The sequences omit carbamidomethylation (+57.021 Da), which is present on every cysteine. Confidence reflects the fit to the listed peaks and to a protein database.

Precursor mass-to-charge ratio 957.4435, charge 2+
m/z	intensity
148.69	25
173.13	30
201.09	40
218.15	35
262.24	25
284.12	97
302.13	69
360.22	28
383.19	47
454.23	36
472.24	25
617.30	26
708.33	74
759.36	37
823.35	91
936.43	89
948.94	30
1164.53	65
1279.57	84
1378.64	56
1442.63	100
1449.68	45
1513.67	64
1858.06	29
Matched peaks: 218.15 y2, 360.22 y4, 708.33 y8, 823.35 y9, 936.43 y10, 1164.53 y12, 1279.57 y13, 1442.63 y14, 1513.67 y15, 201.09 b2, 302.13 b3, 472.24 b5, 1378.64 y14-CH4SO, 1449.68 y15-CH4SO, 284.12 b3-H2O, 383.19 b4-H2O, 454.23 b5-H2O, 617.30 b6-H2O
Likeliest peptide: AETVAYDDLLDGGSM(ox)AAAK (high)
Calculated mass: 1912.8724 Da
Precursor error: +0.0 ppm
Protein: Ribosome-binding ATPase YchF (ychF, A0ABN3ZF30)
Measured neutral mass: 1912.872 Da
Order not shown by the fragments: A1-E2, D8-L9, G12-M15, A18-K19

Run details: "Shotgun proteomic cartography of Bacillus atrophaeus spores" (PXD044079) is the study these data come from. Sample organism: Bacillus atrophaeus ATCC 9372. The sample: strain: ATCC 9372; material: spores; extract: SDS-PAGE single band, trypsin digest. Enzymatic digestion was performed using trypsin. The instrument was Q Exactive HF.